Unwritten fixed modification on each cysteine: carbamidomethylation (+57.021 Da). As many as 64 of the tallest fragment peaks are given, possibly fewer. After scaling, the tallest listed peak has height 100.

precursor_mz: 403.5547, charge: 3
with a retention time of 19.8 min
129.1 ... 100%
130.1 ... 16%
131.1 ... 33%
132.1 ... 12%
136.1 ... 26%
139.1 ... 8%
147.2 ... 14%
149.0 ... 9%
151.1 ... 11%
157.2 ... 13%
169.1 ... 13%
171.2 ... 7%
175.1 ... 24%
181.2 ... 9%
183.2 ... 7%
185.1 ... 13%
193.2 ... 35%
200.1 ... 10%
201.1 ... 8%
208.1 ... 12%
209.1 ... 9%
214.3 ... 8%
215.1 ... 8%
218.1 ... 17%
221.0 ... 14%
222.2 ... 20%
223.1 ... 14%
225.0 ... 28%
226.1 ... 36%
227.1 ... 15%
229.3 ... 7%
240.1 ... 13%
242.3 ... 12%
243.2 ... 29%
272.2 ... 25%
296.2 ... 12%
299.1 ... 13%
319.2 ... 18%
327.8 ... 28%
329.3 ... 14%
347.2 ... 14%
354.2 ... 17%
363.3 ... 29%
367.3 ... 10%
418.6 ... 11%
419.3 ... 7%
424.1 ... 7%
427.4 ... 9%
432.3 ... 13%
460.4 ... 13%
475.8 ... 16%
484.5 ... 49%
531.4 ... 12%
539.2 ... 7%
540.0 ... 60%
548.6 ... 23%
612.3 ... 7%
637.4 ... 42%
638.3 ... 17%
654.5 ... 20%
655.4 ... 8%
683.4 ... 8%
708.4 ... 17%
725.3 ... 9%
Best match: LQNQAPERPR - 0.99
Mods: none; Theoretical neutral mass: 1207.6422 Da; Explained intensity: 22%; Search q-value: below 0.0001; Protein match: Queuine tRNA-ribosyltransferase (tgt, A0R5U3); Taxon: Mycolicibacterium smegmatis; Measured neutral mass: 1207.642 Da
Ion assignments: y1-H2O 157.2, y1 175.1, a2 214.3, b2 242.3, y2 272.2, y5++ 327.8, y6++ 363.3, y7++ 427.4, y8++ or b4 484.5, y9++ 548.6, y5 654.5, y5 iso1 655.4, y6 725.3

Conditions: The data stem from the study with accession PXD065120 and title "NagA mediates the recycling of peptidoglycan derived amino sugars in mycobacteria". Species sampled: Mycolicibacterium smegmatis. Sample conditions: material: whole cells; medium: Middlebrook 7H9; time: mid-exponential phase (OD600 0.8); genotype: wild type. Proteolytic enzyme: trypsin. What were the spectra measured on? Orbitrap Fusion. MS2 resolution: low (0.5 m/z tolerance).